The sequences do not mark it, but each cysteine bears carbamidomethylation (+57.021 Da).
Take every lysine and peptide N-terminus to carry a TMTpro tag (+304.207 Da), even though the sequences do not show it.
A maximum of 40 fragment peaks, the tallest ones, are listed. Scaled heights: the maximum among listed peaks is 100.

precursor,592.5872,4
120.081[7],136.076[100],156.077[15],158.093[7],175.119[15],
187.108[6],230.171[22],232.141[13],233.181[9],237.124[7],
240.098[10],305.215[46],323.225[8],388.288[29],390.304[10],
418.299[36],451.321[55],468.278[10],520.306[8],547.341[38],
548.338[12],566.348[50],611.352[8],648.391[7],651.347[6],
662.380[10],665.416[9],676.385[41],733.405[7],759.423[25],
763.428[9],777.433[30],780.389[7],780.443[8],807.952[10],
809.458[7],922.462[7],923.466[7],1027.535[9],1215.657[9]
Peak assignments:
y1+ 451.321
y2+ 566.348
y3+ 665.416
y4+ 780.443
b1+ 418.299
b2+ 547.341
b3+ 676.385
b4+ 777.433
y2-H2O+ 548.338
b4-H2O+ 759.423
a1+ 390.304
a3+ 648.391
int. NKD 662.380
int. TNKD 763.428
Imm-Y 136.076
cleaved tag 305.215
Hits:
1. LEETYTNKDVDK [very strong]
PTMs: only the fixed ones | Chemical formula: C86[13C]21H174N18[15N]6O34 | Backbone bonds with an ion: 8 of 11 | From protein: Hydroxymethylglutaryl-CoA synthase, mitochondrial (Hmgcs2, P22791) | Protein positions: 343-354 | Species: Rattus norvegicus | Precursor neutral mass: 2366.320 Da | Stretches of unproven order: Y5-K8

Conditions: The biological source of the sample is Rattus norvegicus. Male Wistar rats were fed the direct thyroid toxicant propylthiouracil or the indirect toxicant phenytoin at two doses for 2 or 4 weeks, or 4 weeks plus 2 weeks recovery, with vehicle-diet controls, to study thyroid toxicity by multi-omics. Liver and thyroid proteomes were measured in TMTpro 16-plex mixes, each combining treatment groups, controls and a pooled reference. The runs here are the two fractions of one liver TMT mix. Proteins were cut into peptides with trypsin. The spectra come from Q Exactive HF, and fragmentation was by HCD.